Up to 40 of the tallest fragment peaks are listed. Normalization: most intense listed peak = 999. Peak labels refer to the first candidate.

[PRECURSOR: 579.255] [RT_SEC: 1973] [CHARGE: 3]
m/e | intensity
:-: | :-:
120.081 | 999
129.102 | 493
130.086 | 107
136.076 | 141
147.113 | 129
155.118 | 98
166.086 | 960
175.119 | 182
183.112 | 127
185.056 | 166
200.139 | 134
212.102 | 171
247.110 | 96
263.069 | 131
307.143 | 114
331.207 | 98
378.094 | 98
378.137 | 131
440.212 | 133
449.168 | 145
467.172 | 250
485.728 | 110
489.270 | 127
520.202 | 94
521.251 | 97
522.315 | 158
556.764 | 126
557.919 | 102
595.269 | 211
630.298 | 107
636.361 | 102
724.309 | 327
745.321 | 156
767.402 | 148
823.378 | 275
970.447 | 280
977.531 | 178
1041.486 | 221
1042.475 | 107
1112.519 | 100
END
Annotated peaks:
m/z 120.081: immonium F
m/z 129.102: y1-H2O
m/z 130.086: y1-NH3
m/z 147.113: y1
m/z 183.112: b2-CH4SO
m/z 247.110: b2
m/z 263.069: internal-M(ox)D
m/z 307.143: y2
m/z 378.094: internal-M(ox)DD
m/z 449.168: internal-DDFA
m/z 467.172: y3
m/z 485.728: y7++
m/z 556.764: y9++
m/z 557.919: precursor-CH4SO+++
m/z 595.269: y4
m/z 630.298: y10++
m/z 724.309: y5
m/z 745.321: y12++
m/z 823.378: y6
m/z 970.447: y7
m/z 1041.486: y8
m/z 1112.519: y9
Best match: VM(ox)DDFAAFVEKC(cam)C(cam)K (0.99)
Elemental formula: C74H114N18O24S3
Theoretical neutral mass: 1734.7416 Da
Bond coverage: 11 of 13
Protein: Albumin (ALB, P02768)
Protein positions: 571-584
Order taken from the database: V1-M2

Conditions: The material is from Homo sapiens. Recorded for this sample: material: urine; clinical group: healthy; extract: protein fraction (ultrafiltration retentate, digested); fraction: fraction 6; method: LC-MS/MS, Q Exactive. Acquired with HCD fragmentation.